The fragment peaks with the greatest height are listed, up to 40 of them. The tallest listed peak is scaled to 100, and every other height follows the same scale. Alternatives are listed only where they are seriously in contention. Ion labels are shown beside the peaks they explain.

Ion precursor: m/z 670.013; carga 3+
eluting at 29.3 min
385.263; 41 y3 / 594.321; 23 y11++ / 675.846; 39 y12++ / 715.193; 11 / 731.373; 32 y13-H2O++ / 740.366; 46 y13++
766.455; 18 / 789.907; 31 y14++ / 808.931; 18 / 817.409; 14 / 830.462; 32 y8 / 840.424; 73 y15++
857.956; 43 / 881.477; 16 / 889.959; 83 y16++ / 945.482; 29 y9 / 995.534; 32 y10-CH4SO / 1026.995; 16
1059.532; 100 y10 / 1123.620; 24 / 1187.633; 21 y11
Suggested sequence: TQVTVEYKNDGGAM(ox)IPIR - very high
Modified residues: oxidation on M14
Chemical formula: C86H142N24O29S
Calculated mass: 2007.0095 Da
Intensity explained: 79%
Bond coverage: 10 of 17
Protein: S-adenosylmethionine synthase 3 (METK3, Q9SJL8)
Residues: 170-187
Taxon: Arabidopsis thaliana
Order taken from the database: T1-Q2, G11-I15, P16-R18

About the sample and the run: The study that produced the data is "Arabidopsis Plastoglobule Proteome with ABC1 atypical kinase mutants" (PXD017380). The specimen is from Arabidopsis thaliana. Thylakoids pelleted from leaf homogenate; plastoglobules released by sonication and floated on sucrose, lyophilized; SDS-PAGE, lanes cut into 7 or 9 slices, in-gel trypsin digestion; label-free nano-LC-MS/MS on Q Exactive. The sample: strain: Col-0; time: 2.5 weeks growth; medium: soil, 16 hour photoperiod. Protease: trypsin. MS used: Q Exactive.